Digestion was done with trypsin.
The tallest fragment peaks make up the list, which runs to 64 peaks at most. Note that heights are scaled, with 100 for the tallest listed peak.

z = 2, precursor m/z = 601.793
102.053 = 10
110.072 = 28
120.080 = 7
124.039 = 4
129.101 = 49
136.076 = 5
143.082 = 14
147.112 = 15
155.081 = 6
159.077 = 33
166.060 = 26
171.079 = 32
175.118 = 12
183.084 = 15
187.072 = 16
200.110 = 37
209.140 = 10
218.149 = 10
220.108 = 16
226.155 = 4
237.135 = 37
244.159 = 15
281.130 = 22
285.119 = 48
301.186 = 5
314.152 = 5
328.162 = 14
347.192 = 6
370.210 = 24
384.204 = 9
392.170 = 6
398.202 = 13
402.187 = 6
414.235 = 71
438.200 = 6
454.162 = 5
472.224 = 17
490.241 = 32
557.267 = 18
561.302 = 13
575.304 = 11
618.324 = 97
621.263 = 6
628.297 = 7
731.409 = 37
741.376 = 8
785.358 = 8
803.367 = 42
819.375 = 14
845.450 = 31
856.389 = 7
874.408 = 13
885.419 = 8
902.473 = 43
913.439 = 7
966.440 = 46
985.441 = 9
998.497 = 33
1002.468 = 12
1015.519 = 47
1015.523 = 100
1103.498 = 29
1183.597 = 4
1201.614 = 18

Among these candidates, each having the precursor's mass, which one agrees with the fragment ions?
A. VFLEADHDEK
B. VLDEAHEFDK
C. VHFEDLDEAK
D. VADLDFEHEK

C fits best.

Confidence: probable
Fragment matches:
129.101  y1-H2O
966.440  y8
237.135  b2
1103.498  y9
110.072  immonium H
147.112  y1
819.375  y7
575.304  y5
209.140  a2
218.149  y2
384.204  b3
120.080  immonium F
856.389  b7
347.192  y3